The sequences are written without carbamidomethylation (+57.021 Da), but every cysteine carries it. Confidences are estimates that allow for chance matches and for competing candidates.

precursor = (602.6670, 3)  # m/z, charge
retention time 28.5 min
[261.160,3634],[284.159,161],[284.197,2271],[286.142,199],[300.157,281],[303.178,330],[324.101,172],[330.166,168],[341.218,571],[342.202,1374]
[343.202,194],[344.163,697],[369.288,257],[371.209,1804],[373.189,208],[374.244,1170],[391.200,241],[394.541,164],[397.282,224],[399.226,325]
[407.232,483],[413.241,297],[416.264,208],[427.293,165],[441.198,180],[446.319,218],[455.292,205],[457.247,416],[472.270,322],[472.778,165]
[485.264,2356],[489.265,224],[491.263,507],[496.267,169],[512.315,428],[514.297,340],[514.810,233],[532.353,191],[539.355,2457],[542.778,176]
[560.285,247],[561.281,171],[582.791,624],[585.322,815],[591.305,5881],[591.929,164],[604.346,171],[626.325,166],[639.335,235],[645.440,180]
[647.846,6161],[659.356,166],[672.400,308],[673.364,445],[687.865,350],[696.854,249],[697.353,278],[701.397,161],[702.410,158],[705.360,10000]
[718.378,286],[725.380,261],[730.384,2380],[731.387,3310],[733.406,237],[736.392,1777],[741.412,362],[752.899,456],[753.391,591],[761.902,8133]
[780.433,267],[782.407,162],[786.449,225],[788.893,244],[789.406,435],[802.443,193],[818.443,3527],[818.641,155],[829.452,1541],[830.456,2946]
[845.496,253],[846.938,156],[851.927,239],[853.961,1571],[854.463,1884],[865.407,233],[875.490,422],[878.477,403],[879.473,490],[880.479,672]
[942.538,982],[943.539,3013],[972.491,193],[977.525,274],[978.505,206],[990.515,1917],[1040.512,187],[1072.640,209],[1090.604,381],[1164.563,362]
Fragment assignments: 741.412 is y6; 371.209 is y6^2; 485.264 is y8^2; 542.778 is y9^2; 591.305 is y10^2; 647.846 is y11^2; 705.360 is y12^2; 761.902 is y13^2; 818.443 is y14^2; 853.961 is y15^2; 284.197 is b3; 397.282 is b4; 582.791 is y10-NH3^2; 639.335 is y11-NH3^2; 752.899 is y13-H2O^2; 753.391 is y13-NH3^2; 369.288 is a4; 342.202 is IID internal; 413.241 is AIID internal; 441.198 is DIPD internal; 854.463 is y15^2 M+1
Peptide candidates: {"VAIIDIPDLDRPQNAR": "99%"}
Formula: C78H132N24O25
Calculated mass: 1804.9795 Da
Intensity explained: 52%
Bonds covered: 9 of 15
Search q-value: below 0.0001
From protein: Lipoprotein (MXAN_3102, Q1D7R8)
Residues: 498-513
Measured neutral mass: 1804.979 Da
Apparently also in the isolation window: LFLVEGQLGAR [z=2] - 261.160 is b2; 303.178 is y3; 374.244 is b3; 416.264 is y4; 730.384 is y7; 829.452 is y8; 942.538 is y9

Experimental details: Sample species: Myxococcus xanthus DK 1622. Conditions of this sample: strain: DK1622 background; material: cells. The protein sample was treated with trypsin for digestion. Fragmentation: HCD; instrument: Orbitrap Exploris 480.